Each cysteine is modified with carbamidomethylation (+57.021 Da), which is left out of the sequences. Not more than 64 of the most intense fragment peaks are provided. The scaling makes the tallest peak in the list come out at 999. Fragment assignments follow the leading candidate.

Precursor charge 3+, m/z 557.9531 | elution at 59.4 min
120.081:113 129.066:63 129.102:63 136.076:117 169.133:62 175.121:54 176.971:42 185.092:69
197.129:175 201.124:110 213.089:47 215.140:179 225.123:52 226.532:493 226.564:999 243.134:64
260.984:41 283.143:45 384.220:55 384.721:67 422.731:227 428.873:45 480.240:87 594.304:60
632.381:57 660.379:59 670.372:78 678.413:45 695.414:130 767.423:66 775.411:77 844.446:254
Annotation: 175.121 [y1] | 632.381 [y5] | 844.446 [y7] | 422.731 [y7^2] | 480.240 [y8^2] | 594.304 [y10^2] | 243.134 [b2] | 225.123 [b2-H2O] | 215.140 [a2]
Peptide: EIELDIDPDDKITR
ID confidence: 90%
Mods: none; Calculated mass: 1670.8363 Da; Precursor error: +0.7 ppm; Intensity explained: 25%; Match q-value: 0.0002; Neutral mass: 1670.837 Da; Residues whose order the peaks leave open: E1-I2, E3-L4, D5-I6, P8-D9, D10-T13

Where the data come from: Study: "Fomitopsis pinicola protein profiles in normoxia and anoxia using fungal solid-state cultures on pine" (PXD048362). The sample originates from Fomitopsis pinicola. Cleaved with trypsin. MS instrument: Orbitrap Exploris 480.